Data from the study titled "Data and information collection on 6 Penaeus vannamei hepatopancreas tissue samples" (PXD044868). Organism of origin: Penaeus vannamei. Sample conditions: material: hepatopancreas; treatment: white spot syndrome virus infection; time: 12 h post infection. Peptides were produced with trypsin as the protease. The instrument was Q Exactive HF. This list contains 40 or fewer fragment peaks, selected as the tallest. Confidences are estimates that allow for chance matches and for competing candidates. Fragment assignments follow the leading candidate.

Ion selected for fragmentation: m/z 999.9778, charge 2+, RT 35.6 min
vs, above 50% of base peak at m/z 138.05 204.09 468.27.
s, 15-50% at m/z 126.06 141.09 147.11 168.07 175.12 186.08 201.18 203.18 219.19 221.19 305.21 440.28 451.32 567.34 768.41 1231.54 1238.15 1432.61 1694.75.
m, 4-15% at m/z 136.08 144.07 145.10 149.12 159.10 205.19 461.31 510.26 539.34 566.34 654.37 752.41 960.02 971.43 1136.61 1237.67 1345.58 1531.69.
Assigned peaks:
ion	m/z
Y immonium	136.08
y1	175.12
a1	440.28
b1	468.27
y4	510.26
a2	539.34
b2	567.34
b3	654.37
b4	768.41
y8	971.43
y10	1231.54
y11	1345.58
y12	1432.61
y13	1531.69
Leading candidate: (+304.21)-YVSNPYASC(+57.02)E(+14.02)TYAR (probable)
Explained intensity: 33%
Backbone bonds with an ion: 7 of 13
Protein match: lysozyme (C7M84_005192, Q20AT0)
Position in protein: 92-105
Protein's organism: Penaeus vannamei
Neutral mass: 1997.941 Da
Order taken from the database: P5-Y6, A7-E10, T11-A13